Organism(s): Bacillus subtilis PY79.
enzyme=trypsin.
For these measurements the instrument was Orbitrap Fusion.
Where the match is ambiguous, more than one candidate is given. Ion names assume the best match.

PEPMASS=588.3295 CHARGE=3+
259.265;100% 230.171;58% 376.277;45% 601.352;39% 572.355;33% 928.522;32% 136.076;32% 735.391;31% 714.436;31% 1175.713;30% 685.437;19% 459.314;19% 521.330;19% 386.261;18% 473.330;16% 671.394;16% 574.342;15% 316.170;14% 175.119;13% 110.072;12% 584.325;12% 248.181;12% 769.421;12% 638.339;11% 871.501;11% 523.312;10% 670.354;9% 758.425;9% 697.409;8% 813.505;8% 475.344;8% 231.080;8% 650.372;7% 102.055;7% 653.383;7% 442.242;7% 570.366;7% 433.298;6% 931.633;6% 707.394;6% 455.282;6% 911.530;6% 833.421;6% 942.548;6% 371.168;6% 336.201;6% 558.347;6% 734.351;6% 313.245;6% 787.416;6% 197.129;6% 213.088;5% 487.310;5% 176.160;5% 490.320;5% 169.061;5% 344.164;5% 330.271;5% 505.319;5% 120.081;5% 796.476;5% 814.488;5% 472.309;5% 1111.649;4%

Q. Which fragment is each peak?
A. y1 +R 175.119, y5 572.355, y6 +L 685.437, y7 +E 814.488, y8 +G 871.501, y9 +G 928.522, b2 +YK(tmt) 521.330, b3 +E 650.372, b4 +G 707.394, y7-H2O 796.476, imm E 102.055, imm Y 136.076, tag ion 230.171

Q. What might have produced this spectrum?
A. {"YK(tmt)EGQGGELGINIR": 0.99}

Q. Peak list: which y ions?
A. y1, y5, y6, y7, y8 and y9.